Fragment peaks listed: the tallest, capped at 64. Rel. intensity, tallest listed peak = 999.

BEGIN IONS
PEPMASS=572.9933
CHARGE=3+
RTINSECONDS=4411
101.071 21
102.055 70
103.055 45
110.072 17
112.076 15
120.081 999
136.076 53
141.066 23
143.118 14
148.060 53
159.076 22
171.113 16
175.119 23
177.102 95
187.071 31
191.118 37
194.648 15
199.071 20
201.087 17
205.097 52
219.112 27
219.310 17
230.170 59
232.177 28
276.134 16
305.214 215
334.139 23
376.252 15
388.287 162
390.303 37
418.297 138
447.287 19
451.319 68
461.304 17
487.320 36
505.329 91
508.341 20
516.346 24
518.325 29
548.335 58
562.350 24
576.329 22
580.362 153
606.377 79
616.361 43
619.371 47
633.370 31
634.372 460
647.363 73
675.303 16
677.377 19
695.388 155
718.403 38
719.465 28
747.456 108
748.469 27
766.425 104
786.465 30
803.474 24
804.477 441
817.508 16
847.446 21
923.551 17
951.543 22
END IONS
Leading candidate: [TMTpro]-LSELGFADK[TMTpro]E
Match confidence: near certain, 99%
Lower-ranked matches: none close
Formula: C65[13C]14H127N13[15N]4O24
Monoisotopic mass: 1715.9591 Da
Mass error: -0.6 ppm
Matched intensity: 79%
Cleavages seen: 9 of 9
Measured neutral mass: 1715.958 Da
Stretches of unproven order: none
Assignments: y1 at 148.06; y2 at 580.36; y3 at 695.39; y4 at 766.43; b1 at 418.30; b2 at 505.33; b3 at 634.37; b4 at 747.46; b5 at 804.48; b6 at 951.54; y2-H2O at 562.35; y3-H2O at 677.38; b2-H2O at 487.32; b3-H2O at 616.36; b5-H2O at 786.47; a1 at 390.30; a3 at 606.38; a4 at 719.47; a6 at 923.55; int(LG-CO) at 143.12; int(AD-CO) at 159.08; int(LG) at 171.11; int(GF-CO) at 177.10; int(AD) at 187.07; int(FA-CO) at 191.12; int(GF) at 205.10; int(FA) at 219.11; int(GFA) at 276.13; int(FAD) at 334.14; int(DK[TMTpro]) at 548.34; int(ADK[TMTpro]) at 619.37; imm(E) at 102.06; imm(F) at 120.08; cleaved tag at 305.21

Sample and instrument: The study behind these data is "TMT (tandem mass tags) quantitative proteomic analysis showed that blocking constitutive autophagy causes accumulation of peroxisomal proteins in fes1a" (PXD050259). The sample under study is from Arabidopsis thaliana. Proteins were cut into peptides with trypsin. MS/MS on Q Exactive HF, fragmentation by HCD.